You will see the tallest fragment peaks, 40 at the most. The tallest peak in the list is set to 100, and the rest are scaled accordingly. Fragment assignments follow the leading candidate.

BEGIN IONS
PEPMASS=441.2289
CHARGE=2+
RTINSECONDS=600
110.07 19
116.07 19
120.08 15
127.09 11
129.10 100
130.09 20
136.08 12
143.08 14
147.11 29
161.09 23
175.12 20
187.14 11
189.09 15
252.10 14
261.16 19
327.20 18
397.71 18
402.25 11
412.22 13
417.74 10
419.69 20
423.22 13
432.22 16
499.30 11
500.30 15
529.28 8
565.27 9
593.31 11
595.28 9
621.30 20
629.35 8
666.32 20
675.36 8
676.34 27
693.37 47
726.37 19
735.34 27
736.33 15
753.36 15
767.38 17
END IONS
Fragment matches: 120.08 imm(F) | 129.10 y1-H2O | 130.09 y1-NH3 | 147.11 y1 | 161.09 a2 | 189.09 b2 | 261.16 y2 | 397.71 y6++ | 432.22 prec-H2O++ | 529.28 y4-NH3 | 593.31 a5 | 621.30 b5 | 675.36 y5-H2O | 676.34 y5-NH3 | 693.37 y5 | 735.34 b6
Ranked matches:
1. STFRENK (prob. 90%)
Chemical formula: C37H60N12O13; Calculated mass: 880.4403 Da; Mass error: +3.4 ppm; Cleavages seen: 4 of 6; Measured neutral mass: 880.443 Da

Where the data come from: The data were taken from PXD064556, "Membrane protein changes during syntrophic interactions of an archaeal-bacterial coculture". Species listed for the study: Nitratidesulfovibrio vulgaris str. Hildenborough and Methanococcus maripaludis S2. Recorded for this sample: treatment: monoculture; material: whole cells; medium: CCMA medium, anaerobic, 37 °C; time: stationary phase. For digestion, trypsin was used. Spectra were acquired by HCD fragmentation; the instrument was Orbitrap Exploris 480.